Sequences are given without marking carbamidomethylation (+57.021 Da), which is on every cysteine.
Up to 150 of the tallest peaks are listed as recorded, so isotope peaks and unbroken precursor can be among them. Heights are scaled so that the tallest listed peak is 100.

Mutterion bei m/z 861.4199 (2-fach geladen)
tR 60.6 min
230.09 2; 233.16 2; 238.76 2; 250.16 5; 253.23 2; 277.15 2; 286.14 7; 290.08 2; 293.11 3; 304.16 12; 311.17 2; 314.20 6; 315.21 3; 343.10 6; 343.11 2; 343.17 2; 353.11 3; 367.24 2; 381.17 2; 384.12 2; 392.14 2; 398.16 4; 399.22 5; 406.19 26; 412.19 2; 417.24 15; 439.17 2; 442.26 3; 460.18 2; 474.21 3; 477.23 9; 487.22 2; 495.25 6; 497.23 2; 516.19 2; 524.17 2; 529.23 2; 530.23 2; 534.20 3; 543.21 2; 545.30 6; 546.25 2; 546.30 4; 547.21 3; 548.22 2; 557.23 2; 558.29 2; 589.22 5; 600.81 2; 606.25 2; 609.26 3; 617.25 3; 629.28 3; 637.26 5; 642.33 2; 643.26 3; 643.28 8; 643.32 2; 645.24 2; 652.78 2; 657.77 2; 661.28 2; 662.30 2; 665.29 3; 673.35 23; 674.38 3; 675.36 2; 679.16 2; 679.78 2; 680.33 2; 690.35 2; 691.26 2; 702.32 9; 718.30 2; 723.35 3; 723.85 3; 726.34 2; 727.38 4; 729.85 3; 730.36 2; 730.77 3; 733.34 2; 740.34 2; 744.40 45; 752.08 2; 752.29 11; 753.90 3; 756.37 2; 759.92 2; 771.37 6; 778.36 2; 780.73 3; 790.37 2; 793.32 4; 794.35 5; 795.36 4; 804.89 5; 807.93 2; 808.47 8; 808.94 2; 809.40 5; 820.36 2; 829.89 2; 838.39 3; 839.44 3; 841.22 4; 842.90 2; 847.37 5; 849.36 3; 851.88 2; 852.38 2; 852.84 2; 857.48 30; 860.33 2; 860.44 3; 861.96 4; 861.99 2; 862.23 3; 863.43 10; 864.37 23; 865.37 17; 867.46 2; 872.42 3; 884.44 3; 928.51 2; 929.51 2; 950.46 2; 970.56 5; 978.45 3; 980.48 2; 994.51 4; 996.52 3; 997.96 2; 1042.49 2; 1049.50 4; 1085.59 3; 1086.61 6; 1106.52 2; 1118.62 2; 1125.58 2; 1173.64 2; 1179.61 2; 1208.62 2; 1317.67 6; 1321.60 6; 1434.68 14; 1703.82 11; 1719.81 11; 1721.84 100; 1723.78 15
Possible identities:
- LYEACDILAQQLER, probability 99%
Elemental formula: C74H120N20O25S
Precursor mass error: -11.7 ppm
Intensity explained: 42%
Neutral mass: 1720.825 Da
Residues whose order the peaks leave open: E13-R14
Peak identities:
b2	277.15
y2	304.16
b3	406.19
y3	417.24
internal-ACDI	460.18
b4	477.23
y4	545.30
y4 13C	546.30
b5	637.26
y5	673.35
y12^2+	723.35
y12^2+ 13C	723.85
y6-17	727.38
y6	744.40
b6	752.29
y13^2+	804.89
b7-18	847.37
y7	857.48
a8	950.46
y8	970.56
b8	978.45
b9	1049.50
y9	1085.59
parent	1721.84

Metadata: Proteins were digested with trypsin.